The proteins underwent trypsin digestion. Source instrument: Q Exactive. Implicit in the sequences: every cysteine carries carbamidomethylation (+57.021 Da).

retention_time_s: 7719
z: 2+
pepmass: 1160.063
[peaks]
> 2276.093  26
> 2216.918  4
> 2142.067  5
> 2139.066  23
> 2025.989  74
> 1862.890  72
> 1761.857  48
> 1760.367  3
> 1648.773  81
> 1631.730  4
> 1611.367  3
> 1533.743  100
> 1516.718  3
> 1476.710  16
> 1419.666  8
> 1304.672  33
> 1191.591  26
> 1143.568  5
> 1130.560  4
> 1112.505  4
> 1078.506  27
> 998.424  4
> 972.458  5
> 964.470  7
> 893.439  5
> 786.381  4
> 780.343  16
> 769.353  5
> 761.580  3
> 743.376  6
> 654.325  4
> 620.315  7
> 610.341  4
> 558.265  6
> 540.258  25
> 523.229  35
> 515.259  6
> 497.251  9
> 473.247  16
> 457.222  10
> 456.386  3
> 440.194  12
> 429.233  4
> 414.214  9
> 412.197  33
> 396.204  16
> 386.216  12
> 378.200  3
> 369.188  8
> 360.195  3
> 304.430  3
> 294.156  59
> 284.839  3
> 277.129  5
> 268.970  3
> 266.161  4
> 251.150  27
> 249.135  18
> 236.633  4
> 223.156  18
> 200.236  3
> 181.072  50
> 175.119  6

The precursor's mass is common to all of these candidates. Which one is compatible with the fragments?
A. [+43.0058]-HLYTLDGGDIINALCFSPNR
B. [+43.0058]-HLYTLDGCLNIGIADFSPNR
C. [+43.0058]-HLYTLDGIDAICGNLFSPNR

A: [+43.0058]-HLYTLDGGDIINALCFSPNR. Matched fragment ions of the b and y series: 22 for A, 16 for B and 16 for C.

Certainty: 90%
Fragment matches: 175.119 (y(1)), 181.072 (b(1)), 266.161 (a(2)), 294.156 (b(2)), 369.188 (y(3)-NH3), 378.200 (int LYT), 386.216 (y(3)), 429.233 (a(3)), 457.222 (b(3)), 473.247 (y(4)), 540.258 (b(4)-H2O), 558.265 (b(4)), 620.315 (y(5)), 780.343 (y(6)), 786.381 (b(6)), 893.439 (y(7)), 964.470 (y(8)), 1078.506 (y(9)), 1191.591 (y(10)), 1304.672 (y(11)), 1476.710 (y(13)), 1516.718 (y(14)-NH3), 1533.743 (y(14)), 1631.730 (y(15)-NH3), 1648.773 (y(15)), 1761.857 (y(16)), 1862.890 (y(17)), 2025.989 (y(18)), 2139.066 (y(19))